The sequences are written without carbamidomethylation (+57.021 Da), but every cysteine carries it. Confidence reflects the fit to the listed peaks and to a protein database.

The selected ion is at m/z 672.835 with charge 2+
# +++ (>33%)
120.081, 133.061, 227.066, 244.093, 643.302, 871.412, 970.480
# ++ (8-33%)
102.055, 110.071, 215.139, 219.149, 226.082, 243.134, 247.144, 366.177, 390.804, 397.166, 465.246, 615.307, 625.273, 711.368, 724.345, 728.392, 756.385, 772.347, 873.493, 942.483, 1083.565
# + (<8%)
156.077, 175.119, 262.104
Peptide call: VFMQHIDVLEN, confident
Theoretical neutral mass: 1343.6544 Da; Explained intensity: 79%; Cleavages seen: 7 of 10
Fragment annotation:
imm. E: 102.06
imm. H: 110.07
imm. F: 120.08
y_1: 133.06
internal LE-CO: 215.14
a_2: 219.15
internal LE: 243.13
y_2-H2O: 244.09
b_2: 247.14
y_2: 262.10
internal HID: 366.18
internal MQH: 397.17
internal HIDV: 465.25
a_5: 615.31
b_5: 643.30
a_6: 728.39
b_6: 756.39
b_7: 871.41
a_8: 942.48
b_8: 970.48
b_9: 1083.57

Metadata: The sample originates from Rattus norvegicus. Experimental condition: method: nanoLC-MS/MS, data-dependent acquisition, label-free. The digestion used trypsin.